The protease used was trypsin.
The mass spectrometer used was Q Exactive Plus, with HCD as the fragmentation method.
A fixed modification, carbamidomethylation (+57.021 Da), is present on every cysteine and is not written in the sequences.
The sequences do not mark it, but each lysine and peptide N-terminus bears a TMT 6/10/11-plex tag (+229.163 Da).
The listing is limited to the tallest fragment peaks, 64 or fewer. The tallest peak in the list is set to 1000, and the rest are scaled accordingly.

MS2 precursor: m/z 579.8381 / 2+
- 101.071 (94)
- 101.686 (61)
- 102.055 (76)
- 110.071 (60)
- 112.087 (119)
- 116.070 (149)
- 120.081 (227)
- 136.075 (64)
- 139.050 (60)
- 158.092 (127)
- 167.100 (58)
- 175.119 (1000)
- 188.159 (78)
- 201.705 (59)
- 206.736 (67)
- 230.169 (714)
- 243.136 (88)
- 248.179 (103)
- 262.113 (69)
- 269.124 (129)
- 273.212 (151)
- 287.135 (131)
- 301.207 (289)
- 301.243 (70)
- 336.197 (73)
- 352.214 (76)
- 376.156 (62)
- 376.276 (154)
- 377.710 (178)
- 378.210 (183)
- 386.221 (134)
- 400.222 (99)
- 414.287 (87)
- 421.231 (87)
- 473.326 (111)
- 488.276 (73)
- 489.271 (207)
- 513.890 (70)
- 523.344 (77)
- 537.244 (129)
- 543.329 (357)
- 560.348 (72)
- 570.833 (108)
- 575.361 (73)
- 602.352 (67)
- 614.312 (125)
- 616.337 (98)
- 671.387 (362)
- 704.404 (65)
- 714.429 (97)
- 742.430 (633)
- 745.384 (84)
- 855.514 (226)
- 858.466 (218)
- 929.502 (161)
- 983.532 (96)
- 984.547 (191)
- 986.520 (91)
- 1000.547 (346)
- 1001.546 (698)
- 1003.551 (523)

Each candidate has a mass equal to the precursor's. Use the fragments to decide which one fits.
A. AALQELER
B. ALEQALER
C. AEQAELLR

Best fit: B
Ion matches (b and y): 6 for A, 12 for B and 4 for C.

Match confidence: 99%
Fragment matches: 101.071 [imm(Q)], 102.055 [imm(E)], 112.087 [imm(R-17)], 158.092 [y1-17], 175.119 [y1], 230.169 [tag ion], 273.212 [a1], 287.135 [y2-17], 301.207 [b1], 400.222 [y3-17], 414.287 [b2], 421.231 [y7-17^2], 488.276 [y4], 543.329 [b3], 570.833 [precursor-18^2], 616.337 [y5], 671.387 [b4], 714.429 [a5], 742.430 [b5], 745.384 [y6], 855.514 [b6], 858.466 [y7], 984.547 [b7]